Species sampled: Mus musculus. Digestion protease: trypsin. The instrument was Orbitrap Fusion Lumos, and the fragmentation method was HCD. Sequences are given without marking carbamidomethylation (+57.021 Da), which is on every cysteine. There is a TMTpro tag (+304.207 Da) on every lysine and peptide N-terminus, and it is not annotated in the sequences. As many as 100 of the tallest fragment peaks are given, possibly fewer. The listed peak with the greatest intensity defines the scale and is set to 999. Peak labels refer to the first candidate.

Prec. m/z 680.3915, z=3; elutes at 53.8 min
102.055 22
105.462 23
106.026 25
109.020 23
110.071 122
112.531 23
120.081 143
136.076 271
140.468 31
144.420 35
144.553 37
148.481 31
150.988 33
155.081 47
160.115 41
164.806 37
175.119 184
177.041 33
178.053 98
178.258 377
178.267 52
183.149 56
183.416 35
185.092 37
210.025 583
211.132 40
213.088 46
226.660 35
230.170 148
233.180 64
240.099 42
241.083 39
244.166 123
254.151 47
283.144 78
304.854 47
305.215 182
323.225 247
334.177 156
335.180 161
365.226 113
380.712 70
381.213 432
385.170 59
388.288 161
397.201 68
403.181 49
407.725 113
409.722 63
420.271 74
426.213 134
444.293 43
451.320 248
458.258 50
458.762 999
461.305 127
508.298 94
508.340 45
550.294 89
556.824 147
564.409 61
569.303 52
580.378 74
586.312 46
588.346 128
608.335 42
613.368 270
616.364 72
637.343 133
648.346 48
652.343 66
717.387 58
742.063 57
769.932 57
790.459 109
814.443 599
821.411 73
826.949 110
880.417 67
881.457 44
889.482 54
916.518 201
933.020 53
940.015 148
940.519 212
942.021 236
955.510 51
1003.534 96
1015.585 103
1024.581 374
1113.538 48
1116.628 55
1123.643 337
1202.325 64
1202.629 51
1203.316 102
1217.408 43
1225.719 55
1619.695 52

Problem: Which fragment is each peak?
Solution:
mz,ion
175.119,y1
588.346,y5
717.387,y6
814.443,y7
407.725,y7++
1024.581,y9
1123.643,y10
916.518,b6
458.762,b6++
1015.585,b7
508.298,b7++
556.824,b8++
1225.719,b9
613.368,b9++
769.932,b12++
826.949,b13++
933.020,b15++
102.055,immonium E
305.215,whole tag

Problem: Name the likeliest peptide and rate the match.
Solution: RPGSVDVPLPESNIVR
Confidence: 0.99

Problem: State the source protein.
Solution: Galanin peptides (Gal, P47212), residues 74 to 89.